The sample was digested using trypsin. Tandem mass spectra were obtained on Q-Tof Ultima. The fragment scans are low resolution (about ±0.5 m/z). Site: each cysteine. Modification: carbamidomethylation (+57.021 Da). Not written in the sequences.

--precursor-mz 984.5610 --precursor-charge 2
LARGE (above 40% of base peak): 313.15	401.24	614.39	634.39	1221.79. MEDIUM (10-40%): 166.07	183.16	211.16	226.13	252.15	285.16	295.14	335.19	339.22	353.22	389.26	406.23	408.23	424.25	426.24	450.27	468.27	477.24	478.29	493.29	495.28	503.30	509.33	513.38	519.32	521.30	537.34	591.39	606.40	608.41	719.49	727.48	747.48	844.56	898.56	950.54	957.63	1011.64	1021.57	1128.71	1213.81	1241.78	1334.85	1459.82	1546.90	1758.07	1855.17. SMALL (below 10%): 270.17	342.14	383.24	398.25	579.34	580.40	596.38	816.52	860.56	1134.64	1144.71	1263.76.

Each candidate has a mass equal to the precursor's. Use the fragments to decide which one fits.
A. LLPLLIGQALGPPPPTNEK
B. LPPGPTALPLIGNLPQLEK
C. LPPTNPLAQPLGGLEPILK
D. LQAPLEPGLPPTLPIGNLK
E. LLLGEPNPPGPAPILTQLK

LPPGPTALPLIGNLPQLEK, listed as B. Counting the matched b and y ions gives 2 for A, 15 for B, 4 for C, 3 for D and 3 for E.

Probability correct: 99%
What each peak is: {"y5": 614.39, "y11": 1221.79, "b7": 634.39, "a7": 606.40, "y18": 1855.17, "y8": 898.56, "b13": 1241.78, "b10": 957.63, "y3": 389.26, "b8": 747.48, "b9": 844.56, "a8": 719.49, "b2": 211.16, "y6": 727.48, "a2": 183.16, "y17": 1758.07, "a13": 1213.81, "y12": 1334.85, "y9": 1011.64, "y5-H2O": 596.38, "a9": 816.52}